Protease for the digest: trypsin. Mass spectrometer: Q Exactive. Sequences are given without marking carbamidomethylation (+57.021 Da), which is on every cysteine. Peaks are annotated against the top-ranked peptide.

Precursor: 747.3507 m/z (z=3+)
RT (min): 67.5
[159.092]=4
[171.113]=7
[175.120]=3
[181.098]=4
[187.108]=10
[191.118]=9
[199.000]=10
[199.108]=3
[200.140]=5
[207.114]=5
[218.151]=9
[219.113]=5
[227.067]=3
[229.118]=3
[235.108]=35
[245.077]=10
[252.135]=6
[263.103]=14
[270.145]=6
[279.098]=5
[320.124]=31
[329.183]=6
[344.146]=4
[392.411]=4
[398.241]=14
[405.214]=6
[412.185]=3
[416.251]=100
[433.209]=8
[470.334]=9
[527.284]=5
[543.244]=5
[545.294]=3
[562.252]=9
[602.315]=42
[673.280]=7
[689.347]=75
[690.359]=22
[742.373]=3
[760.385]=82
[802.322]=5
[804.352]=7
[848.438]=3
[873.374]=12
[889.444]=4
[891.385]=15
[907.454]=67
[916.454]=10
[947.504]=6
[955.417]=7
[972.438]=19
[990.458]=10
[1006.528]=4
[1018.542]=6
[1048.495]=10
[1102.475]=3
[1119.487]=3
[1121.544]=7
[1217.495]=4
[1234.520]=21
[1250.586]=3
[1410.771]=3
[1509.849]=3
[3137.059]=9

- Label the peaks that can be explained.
  int. GL 171.113, int. PT-H2O 181.098, int. SV 187.108, int. FA-CO 191.118, int. PT 199.108, y2-H2O 200.140, y2 218.151, int. FA 219.113, int. ED-H2O 227.067, int. VE 229.118, a2 235.108, int. ED 245.077, int. PTA-H2O 252.135, b2 263.103, int. PTA 270.145, b3 320.124, int. VED 344.146, y4-H2O 398.241, a4 405.214, y4 416.251, b4 433.209, y5-H2O 527.284, y5 545.294, b5 562.252, y6 602.315, b6-NH3 673.280, y7 689.347, y8-H2O 742.373, y8 760.385, b7 804.352, b8-H2O 873.374, y9-H2O 889.444, b8 891.385, y9 907.454, b9-H2O 972.438, b9 990.458, y10 1006.528, b10-NH3 1102.475, b10 1119.487, y11 1121.544, b11-NH3 1217.495, b11 1234.520, y12 1250.586

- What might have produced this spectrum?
  DFGLEQNSVEDVFASGEPTAK - 0.99

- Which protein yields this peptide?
  ABC transporter substrate-binding protein (FUT82_09415, A0A0B7GXI0, Treponema phagedenis), residues 218 to 238.

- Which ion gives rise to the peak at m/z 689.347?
  You are looking at y7 at m/z 689.347, which corresponds to the last 7 residues (SGEPTAK), charge 1+.